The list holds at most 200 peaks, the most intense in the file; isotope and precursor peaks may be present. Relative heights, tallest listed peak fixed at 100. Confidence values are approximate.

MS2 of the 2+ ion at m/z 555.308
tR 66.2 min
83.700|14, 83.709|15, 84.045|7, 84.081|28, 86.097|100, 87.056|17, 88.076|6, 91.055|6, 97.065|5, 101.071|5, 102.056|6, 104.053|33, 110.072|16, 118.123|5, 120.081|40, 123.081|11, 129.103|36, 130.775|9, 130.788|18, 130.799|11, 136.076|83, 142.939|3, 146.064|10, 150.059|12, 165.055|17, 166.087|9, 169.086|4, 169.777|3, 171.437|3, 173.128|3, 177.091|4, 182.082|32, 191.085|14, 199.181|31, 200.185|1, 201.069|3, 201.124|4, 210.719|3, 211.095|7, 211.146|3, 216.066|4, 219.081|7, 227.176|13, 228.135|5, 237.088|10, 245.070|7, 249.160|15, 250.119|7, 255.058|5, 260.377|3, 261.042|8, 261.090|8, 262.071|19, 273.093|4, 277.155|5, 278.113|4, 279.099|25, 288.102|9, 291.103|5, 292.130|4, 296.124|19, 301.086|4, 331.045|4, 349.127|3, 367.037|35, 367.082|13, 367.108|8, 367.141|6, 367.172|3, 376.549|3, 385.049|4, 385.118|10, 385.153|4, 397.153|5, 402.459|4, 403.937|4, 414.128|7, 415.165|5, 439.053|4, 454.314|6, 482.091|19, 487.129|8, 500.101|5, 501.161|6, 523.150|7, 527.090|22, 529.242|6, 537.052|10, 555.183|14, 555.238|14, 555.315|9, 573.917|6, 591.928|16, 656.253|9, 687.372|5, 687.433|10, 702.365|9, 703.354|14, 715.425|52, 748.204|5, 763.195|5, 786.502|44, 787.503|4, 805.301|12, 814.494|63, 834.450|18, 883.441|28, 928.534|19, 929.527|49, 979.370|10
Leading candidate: ILARNFVNY - near certain
Modifications: none
Elemental formula: C52H80N14O13
Calculated monoisotopic mass: 1108.6029 Da
Bond coverage: 5 of 8
Order not fixed by the main ion series: A3-R4, N5-F6
Identified fragments: Imm-L/I = 86.097, Imm-Y = 136.076, b7 = 814.494, b6 = 715.425, a7 = 786.502, Imm-F = 120.081, y1 = 182.082, a2 = 199.181, y7 = 883.441, y2-NH3 = 279.099, y2 = 296.124, b8 = 928.534, Imm-N = 87.056, b2 = 227.176, a6 = 687.433, b4 = 454.314, a7 M+1 = 787.503, y2-H2O = 278.113, a2 M+1 = 200.185

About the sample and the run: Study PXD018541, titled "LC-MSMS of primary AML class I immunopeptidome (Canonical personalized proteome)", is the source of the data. The sample was taken from Homo sapiens. Sample conditions: material: leukemic blasts; clinical group: acute myeloid leukemia; extract: MHC class I peptides. Measurement was carried out with no protease digestion. The mass spectrometer was Q Exactive HF.